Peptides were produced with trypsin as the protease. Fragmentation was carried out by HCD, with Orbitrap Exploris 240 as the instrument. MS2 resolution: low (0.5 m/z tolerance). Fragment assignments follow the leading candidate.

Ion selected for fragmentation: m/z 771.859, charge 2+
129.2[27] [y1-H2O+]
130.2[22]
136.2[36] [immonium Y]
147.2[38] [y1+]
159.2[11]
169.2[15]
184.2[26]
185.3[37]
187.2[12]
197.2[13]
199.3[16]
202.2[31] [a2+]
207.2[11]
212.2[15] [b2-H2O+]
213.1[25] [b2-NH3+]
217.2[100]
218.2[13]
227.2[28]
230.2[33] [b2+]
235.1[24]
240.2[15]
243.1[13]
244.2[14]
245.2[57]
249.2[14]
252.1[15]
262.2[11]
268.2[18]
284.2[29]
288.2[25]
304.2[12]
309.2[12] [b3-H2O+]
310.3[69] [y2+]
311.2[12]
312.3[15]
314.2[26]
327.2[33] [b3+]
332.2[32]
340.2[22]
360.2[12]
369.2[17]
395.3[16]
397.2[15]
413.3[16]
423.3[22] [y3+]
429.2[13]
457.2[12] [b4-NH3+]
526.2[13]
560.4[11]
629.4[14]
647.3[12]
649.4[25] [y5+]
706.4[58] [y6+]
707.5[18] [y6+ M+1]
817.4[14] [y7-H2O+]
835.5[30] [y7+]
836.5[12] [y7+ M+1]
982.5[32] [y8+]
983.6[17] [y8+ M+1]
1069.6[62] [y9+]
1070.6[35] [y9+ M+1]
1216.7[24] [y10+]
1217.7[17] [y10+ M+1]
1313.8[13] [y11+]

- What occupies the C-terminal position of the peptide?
  Lysine, K.

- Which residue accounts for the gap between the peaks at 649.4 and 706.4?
  Difference 57.0, in line with glycine (G) (residue mass 57.0).

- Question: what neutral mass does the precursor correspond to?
  The neutral mass is 1541.703 Da, from (m/z − 1.00728) × 2.

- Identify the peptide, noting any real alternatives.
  {"NDPFSFEGPEIYK": "99%"}

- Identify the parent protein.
  Nucleosome assembly protein 1-like 1 isoform X1 (LOC550824, A0A7M7L9A9), residues 231 to 243.

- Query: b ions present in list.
  b2 and b3.

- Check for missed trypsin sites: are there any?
  No, none.

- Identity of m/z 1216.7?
  Ion: y10+. m/z: 1216.7. Corresponds to the last 10 residues (FSFEGPEIYK), charge 1+.